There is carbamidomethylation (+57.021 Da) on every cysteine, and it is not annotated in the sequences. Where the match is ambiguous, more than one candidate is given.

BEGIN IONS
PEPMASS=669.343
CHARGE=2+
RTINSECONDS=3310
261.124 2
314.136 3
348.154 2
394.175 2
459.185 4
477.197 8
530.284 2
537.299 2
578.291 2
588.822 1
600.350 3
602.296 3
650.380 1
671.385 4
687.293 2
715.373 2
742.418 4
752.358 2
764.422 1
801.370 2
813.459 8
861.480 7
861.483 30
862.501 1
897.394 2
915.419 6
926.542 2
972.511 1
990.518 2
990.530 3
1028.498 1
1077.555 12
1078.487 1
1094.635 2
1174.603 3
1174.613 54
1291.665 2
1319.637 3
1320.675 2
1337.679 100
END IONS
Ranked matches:
  YPSEPNINYIK - secure
Chemical formula: C62H92N14O19
Calculated mass: 1336.6663 Da
Cleavages seen: 9 of 10
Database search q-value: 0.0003
Observed mass: 1336.671 Da
Annotated peaks: b2+ at 261.124, internal PSE at 314.136, b3+ at 348.154, b4-H2O+ at 459.185, b4+ at 477.197, y9-H2O++ at 530.284, y4+ at 537.299, internal PNINY at 602.296, y5+ at 650.380, internal PNINYI at 715.373, y6+ at 764.422, b7+ at 801.370, y7+ at 861.483, b8-H2O+ at 897.394, b8+ at 915.419, y8-H2O+ at 972.511, y8+ at 990.530, y9+ at 1077.555, b9+ at 1078.487, y10+ at 1174.613, precursor+ at 1337.679
Another precursor seems to contribute: EGGPALAAAGLTPGR [z=2] - y6+ at 600.350, y7+ at 671.385, y8+ at 742.418, y9+ at 813.459, y10+ at 926.542, y12+ at 1094.635

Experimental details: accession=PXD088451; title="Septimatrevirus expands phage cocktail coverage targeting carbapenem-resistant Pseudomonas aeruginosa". Proteins extracted in SDT buffer at 95°C, FASP digestion with trypsin, peptides extracted with formic acid/acetonitrile into PEG-preloaded vials; nanoLC (RSLC, 2-column, 108 min) DDA on timsTOF HT. Proteolytic enzyme: trypsin. Spectra from timsTOF HT.